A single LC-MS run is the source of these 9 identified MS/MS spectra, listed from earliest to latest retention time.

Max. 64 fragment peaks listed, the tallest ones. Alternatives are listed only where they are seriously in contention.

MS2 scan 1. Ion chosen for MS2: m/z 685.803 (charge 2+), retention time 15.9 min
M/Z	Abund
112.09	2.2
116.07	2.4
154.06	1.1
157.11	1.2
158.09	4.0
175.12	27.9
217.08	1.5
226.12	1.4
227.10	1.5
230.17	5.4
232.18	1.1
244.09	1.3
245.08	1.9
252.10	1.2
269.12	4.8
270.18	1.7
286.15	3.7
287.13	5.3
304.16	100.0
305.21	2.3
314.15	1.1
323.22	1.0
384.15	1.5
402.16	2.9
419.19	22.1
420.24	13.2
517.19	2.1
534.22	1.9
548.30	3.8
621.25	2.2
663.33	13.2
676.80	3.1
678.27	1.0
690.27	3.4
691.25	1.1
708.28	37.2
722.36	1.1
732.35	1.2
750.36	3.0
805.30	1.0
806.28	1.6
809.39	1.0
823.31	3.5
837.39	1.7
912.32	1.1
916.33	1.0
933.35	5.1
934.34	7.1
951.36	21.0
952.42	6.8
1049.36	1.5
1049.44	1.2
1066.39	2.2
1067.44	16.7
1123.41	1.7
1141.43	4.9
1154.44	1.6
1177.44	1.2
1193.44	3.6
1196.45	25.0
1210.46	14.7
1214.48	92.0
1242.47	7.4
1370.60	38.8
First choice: [TMTpro]-DQDSSDDER [secure, 99%]
Formula: C46[13C]7H84N14[15N]2O26
Bond coverage: 8 of 8
Source protein: DDB1- and CUL4-associated factor 8 (Dcaf8, Q8N7N5)
Peak labels: 112.09 -> imm(R-NH3), 157.11 -> y1-H2O, 158.09 -> y1-NH3, 175.12 -> y1, 217.08 -> internal-DE-CO, 244.09 -> internal-QD, 245.08 -> internal-DE, 286.15 -> y2-H2O, 287.13 -> y2-NH3, 304.16 -> y2, 305.21 -> cleaved tag, 402.16 -> y3-NH3, 419.19 -> y3, 420.24 -> b1, 517.19 -> y4-NH3, 534.22 -> y4, 548.30 -> b2, 621.25 -> y5, 663.33 -> b3, 676.80 -> precursor-H2O^2, 690.27 -> y6-H2O, 691.25 -> y6-NH3, 708.28 -> y6, 722.36 -> a4, 732.35 -> b4-H2O, 750.36 -> b4, 805.30 -> y7-H2O, 806.28 -> y7-NH3, 809.39 -> a5, 823.31 -> y7, 837.39 -> b5, 933.35 -> y8-H2O, 934.34 -> y8-NH3, 951.36 -> y8, 952.42 -> b6, 1049.44 -> b7-H2O, 1067.44 -> b7, 1370.60 -> precursor

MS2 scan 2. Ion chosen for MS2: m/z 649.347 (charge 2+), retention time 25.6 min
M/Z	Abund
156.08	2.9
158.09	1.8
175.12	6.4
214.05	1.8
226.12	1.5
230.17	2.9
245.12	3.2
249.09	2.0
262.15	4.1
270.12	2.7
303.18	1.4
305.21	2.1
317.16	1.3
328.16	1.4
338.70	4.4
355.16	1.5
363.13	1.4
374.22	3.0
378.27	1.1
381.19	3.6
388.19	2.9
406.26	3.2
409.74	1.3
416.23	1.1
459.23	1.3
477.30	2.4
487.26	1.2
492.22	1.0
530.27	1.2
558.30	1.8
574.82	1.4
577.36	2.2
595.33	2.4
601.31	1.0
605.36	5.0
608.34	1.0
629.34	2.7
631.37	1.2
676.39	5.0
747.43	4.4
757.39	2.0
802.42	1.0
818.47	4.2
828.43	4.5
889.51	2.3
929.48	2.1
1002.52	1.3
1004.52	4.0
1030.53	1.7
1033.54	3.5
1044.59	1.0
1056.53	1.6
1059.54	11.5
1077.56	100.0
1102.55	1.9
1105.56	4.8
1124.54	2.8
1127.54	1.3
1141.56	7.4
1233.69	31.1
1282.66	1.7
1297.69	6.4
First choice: [TMTpro]-TAQAAAAM[Oxidation]SR [secure, 99%]
Formula: C46[13C]7H93N15[15N]2O18S
Bond coverage: 9 of 9
Source protein: Galactokinase (Galk1, Q9R0N0)
Peak labels: 158.09 -> y1-NH3, 175.12 -> y1, 245.12 -> y2-NH3, 262.15 -> y2, 305.21 -> cleaved tag, 378.27 -> a1, 406.26 -> b1, 416.23 -> y4-CH4SO, 477.30 -> b2, 487.26 -> y5-CH4SO, 558.30 -> y6-CH4SO, 577.36 -> a3, 605.36 -> b3, 629.34 -> y7-CH4SO, 676.39 -> b4, 747.43 -> b5, 757.39 -> y8-CH4SO, 818.47 -> b6, 828.43 -> y9-CH4SO, 889.51 -> b7, 1105.56 -> b9-H2O, 1297.69 -> precursor

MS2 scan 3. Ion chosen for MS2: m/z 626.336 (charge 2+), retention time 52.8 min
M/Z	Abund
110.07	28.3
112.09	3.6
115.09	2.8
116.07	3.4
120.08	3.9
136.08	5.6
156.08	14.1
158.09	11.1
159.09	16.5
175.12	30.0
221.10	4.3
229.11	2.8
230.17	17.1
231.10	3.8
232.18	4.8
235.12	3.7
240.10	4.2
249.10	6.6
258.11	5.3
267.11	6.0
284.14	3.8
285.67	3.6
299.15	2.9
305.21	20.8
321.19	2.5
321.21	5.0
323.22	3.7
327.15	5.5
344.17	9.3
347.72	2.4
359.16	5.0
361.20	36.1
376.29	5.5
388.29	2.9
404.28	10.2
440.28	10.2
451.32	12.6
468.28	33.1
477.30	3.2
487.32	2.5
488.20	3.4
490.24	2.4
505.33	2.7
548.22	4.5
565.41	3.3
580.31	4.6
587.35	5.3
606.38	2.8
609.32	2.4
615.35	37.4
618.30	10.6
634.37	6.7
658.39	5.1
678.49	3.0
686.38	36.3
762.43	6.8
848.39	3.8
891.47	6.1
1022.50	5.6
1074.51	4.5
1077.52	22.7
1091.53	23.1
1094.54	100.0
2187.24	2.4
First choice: [TMTpro]-VTEQEWR [secure, 99%]
Formula: C49[13C]7H87N13[15N]2O17
Bond coverage: 6 of 6
Source protein: Clathrin light chain B (Cltb, Q6IRU5)
Peak labels: 112.09 -> imm(R-NH3), 158.09 -> y1-NH3, 159.09 -> imm(W), 175.12 -> y1, 305.21 -> cleaved tag, 344.17 -> y2-NH3, 359.16 -> internal-TEQ, 361.20 -> y2, 376.29 -> a1, 404.28 -> b1, 487.32 -> b2-H2O, 488.20 -> internal-TEQE, 490.24 -> y3, 505.33 -> b2, 606.38 -> a3, 618.30 -> y4, 634.37 -> b3, 762.43 -> b4, 848.39 -> y6, 891.47 -> b5

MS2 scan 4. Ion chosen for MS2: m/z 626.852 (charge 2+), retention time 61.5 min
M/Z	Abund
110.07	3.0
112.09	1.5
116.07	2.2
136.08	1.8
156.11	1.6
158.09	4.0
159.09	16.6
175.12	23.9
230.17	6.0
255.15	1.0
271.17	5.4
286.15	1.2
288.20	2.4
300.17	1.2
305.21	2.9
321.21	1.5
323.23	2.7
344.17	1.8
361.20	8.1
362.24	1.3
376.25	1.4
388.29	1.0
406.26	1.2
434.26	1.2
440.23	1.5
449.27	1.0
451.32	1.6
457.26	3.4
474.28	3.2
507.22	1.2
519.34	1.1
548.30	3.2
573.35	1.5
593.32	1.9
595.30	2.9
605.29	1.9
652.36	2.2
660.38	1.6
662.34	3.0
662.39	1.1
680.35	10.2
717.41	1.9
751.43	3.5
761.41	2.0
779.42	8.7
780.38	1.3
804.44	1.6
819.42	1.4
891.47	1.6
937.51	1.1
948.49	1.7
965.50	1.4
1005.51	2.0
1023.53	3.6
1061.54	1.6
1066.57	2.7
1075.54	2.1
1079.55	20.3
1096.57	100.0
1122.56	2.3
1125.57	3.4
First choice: [TMTpro]-GSSGSVWLR [secure, 99%]
Formula: C49[13C]7H90N14[15N]2O16
Bond coverage: 8 of 8
Source protein: UDP-galactose translocator (Slc35a2, Q9R0M8)
Peak labels: 112.09 -> imm(R-NH3), 158.09 -> y1-NH3, 159.09 -> imm(W), 175.12 -> y1, 271.17 -> y2-NH3, 288.20 -> y2, 305.21 -> cleaved tag, 362.24 -> b1, 449.27 -> b2, 457.26 -> y3-NH3, 474.28 -> y3, 573.35 -> y4, 593.32 -> b4, 652.36 -> a5, 660.38 -> y5, 662.34 -> b5-H2O, 680.35 -> b5, 717.41 -> y6, 751.43 -> a6, 761.41 -> b6-H2O, 779.42 -> b6, 804.44 -> y7, 891.47 -> y8, 937.51 -> a7, 965.50 -> b7

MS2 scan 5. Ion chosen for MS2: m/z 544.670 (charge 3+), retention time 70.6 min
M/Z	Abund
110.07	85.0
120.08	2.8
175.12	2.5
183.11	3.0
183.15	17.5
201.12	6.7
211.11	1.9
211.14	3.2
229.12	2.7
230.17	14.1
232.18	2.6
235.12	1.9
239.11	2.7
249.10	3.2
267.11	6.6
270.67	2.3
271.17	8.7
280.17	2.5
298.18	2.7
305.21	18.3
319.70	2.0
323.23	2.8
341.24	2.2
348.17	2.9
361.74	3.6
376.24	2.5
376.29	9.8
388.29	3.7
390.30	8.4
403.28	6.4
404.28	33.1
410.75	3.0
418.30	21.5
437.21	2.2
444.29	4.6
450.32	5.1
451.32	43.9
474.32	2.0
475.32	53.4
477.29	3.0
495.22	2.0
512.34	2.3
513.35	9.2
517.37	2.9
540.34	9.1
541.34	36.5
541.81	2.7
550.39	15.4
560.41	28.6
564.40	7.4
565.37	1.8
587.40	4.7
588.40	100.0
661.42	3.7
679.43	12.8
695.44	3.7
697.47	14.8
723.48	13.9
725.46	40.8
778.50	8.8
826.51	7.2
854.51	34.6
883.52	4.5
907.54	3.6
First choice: [TMTpro]-IGLHEVEVK[TMTpro] [secure, 99%]
Formula: C62[13C]14H128N14[15N]4O20
Bond coverage: 8 of 8
Source protein: Complement C3 (C3, Q2UVX4)
Peak labels: 110.07 -> imm(H), 201.12 -> internal-EV-CO, 211.11 -> internal-EV-H2O, 229.12 -> internal-EV, 239.11 -> internal-HE-CO, 249.10 -> internal-HE-H2O, 267.11 -> internal-HE, 305.21 -> cleaved tag, 390.30 -> a1, 418.30 -> b1, 437.21 -> internal-GLHE, 451.32 -> y1, 475.32 -> b2, 477.29 -> b6^2, 495.22 -> internal-HEVE, 541.81 -> b7^2, 550.39 -> y2, 560.41 -> a3, 588.40 -> b3, 661.42 -> y3-H2O, 679.43 -> y3, 697.47 -> a4, 725.46 -> b4, 778.50 -> y4, 826.51 -> a5, 854.51 -> b5, 907.54 -> y5

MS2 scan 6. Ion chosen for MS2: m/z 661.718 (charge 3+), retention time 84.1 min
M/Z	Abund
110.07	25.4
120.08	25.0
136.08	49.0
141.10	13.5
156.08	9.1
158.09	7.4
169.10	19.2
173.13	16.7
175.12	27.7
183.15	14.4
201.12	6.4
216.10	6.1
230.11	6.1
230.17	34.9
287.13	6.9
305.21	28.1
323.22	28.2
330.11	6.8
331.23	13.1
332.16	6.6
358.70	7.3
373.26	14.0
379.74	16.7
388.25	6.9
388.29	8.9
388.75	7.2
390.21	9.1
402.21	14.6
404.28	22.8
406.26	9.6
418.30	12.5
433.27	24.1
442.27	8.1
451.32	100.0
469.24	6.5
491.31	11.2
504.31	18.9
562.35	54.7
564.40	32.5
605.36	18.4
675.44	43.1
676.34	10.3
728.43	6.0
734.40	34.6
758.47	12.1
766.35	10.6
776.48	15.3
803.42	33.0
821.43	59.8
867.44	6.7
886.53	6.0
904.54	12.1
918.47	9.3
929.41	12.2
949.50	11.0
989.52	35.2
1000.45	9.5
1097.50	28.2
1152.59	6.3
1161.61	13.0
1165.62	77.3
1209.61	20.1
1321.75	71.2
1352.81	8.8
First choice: [TMTpro]-QATESPAYGIPLK[TMTpro] [secure, 99%]
Formula: C78[13C]14H149N17[15N]4O26
Bond coverage: 11 of 12
Source protein: Receptor expression-enhancing protein 3 (Reep3, Q99KK1)
Peak labels: 136.08 -> imm(Y), 305.21 -> cleaved tag, 331.23 -> y3^2, 332.16 -> internal-PAY, 433.27 -> b1, 451.32 -> y1, 504.31 -> b2, 564.40 -> y2, 605.36 -> b3, 734.40 -> b4, 803.42 -> b5-H2O, 821.43 -> b5, 989.52 -> b7, 1152.59 -> b8, 1209.61 -> b9

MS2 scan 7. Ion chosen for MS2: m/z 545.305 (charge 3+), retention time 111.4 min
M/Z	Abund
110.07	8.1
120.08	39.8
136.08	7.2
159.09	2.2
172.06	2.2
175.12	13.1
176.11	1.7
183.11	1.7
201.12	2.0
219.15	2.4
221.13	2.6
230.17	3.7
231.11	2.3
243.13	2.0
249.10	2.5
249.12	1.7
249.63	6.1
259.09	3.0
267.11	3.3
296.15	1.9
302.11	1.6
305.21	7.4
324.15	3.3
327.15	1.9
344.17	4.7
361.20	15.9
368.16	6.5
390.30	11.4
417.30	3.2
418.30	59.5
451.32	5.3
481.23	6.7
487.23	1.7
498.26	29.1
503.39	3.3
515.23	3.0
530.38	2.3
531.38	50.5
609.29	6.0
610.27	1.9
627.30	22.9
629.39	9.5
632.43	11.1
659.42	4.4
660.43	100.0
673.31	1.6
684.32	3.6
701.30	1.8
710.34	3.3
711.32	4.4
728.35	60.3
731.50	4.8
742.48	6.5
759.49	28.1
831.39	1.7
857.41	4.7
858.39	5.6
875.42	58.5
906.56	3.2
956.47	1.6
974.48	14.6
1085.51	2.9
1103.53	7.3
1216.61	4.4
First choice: [TMTpro]-LLEVFTEHWR [secure, 99%]
Formula: C71[13C]7H117N17[15N]2O19
Bond coverage: 9 of 9
Source protein: Golgi-specific brefeldin A-resistance guanine nucleotide exchange factor 1 (Gbf1, Q6DFZ1)
Peak labels: 110.07 -> imm(H), 120.08 -> imm(F), 159.09 -> imm(W), 175.12 -> y1, 221.13 -> internal-FT-CO, 231.11 -> internal-FT-H2O, 243.13 -> internal-LE, 249.10 -> internal-EH-H2O, 249.12 -> internal-FT, 249.63 -> y3^2, 267.11 -> internal-EH, 296.15 -> internal-HW-CO, 305.21 -> cleaved tag, 324.15 -> internal-HW, 344.17 -> y2-NH3, 361.20 -> y2, 368.16 -> internal-TEH, 390.30 -> a1, 418.30 -> b1, 481.23 -> y3-NH3, 498.26 -> y3, 503.39 -> a2, 515.23 -> internal-FTEH, 531.38 -> b2, 609.29 -> y4-H2O, 610.27 -> y4-NH3, 627.30 -> y4, 632.43 -> a3, 660.43 -> b3, 710.34 -> y5-H2O, 711.32 -> y5-NH3, 728.35 -> y5, 731.50 -> a4, 759.49 -> b4, 857.41 -> y6-H2O, 858.39 -> y6-NH3, 875.42 -> y6, 906.56 -> b5, 956.47 -> y7-H2O, 974.48 -> y7, 1085.51 -> y8-H2O, 1103.53 -> y8, 1216.61 -> y9

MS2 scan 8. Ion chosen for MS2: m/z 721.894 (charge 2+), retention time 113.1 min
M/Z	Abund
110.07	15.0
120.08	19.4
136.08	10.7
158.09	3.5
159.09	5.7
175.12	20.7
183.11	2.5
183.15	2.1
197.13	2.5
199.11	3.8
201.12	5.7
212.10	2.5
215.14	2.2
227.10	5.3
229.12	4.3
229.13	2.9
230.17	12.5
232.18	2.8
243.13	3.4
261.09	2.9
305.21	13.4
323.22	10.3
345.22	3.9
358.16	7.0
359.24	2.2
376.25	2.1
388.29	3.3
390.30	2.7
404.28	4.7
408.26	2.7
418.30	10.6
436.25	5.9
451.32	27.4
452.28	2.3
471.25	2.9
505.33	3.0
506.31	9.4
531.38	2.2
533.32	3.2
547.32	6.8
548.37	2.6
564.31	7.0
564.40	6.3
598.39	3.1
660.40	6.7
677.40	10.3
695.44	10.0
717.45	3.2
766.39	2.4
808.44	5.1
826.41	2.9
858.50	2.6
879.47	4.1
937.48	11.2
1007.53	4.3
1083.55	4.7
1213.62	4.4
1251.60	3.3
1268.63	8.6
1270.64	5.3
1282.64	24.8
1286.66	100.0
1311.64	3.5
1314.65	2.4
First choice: [TMTpro]-MQIMEFLAR [secure, 99%]
Formula: C58[13C]7H108N14[15N]2O16S2
Bond coverage: 7 of 8
Source protein: Necdin (Ndn, P25233)
Peak labels: 120.08 -> imm(F), 158.09 -> y1-NH3, 175.12 -> y1, 229.13 -> y2-NH3, 305.21 -> cleaved tag, 359.24 -> y3, 408.26 -> a1, 436.25 -> b1, 506.31 -> y4, 564.31 -> b2, 677.40 -> b3, 766.39 -> y6, 808.44 -> b4, 879.47 -> y7, 937.48 -> b5, 1007.53 -> y8

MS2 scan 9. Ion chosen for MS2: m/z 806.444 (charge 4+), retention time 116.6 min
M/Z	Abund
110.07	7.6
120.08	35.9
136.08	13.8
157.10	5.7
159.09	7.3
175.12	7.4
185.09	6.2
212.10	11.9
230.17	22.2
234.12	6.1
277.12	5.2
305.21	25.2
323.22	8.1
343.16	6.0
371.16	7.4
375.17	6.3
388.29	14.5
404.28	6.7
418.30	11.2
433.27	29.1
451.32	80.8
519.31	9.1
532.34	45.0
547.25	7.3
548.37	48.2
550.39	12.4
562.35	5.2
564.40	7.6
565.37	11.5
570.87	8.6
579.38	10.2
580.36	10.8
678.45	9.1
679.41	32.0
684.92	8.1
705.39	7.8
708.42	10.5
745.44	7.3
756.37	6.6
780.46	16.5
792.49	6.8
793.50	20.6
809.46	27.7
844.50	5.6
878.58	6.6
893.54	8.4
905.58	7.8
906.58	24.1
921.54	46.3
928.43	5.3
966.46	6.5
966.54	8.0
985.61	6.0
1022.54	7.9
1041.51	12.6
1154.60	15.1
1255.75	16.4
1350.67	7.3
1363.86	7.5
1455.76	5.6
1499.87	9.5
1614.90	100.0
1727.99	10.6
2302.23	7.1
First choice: [TMTpro]-QVFEIPSGEGFLDMIDK[TMTpro]EQK[TMTpro] [secure, 98%]
Formula: C127[13C]21H235N27[15N]6O43S
Bond coverage: 14 of 19
Source protein: Phosducin-like protein (Pdcl, Q9DBX2)
Peak labels: 120.08 -> imm(F), 157.10 -> internal-PS-CO, 185.09 -> internal-PS, 277.12 -> internal-FE, 305.21 -> cleaved tag, 371.16 -> internal-PSGE, 433.27 -> b1, 451.32 -> y1, 532.34 -> b2, 562.35 -> y2-NH3, 570.87 -> y4^2, 579.38 -> y2, 679.41 -> b3, 684.92 -> y6^2, 708.42 -> y3, 893.54 -> a5, 921.54 -> b5, 966.54 -> y11^2, 1022.54 -> y12-NH3^2, 1255.75 -> y5, 1499.87 -> y7, 1614.90 -> y8, 1727.99 -> y9, 2302.23 -> y15

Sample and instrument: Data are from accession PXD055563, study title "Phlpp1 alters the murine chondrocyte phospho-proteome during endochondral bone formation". The origin of the sample is Mus musculus. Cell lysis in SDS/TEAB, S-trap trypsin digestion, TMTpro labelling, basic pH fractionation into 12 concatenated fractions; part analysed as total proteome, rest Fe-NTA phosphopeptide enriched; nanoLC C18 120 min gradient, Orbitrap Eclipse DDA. Proteins were digested with trypsin.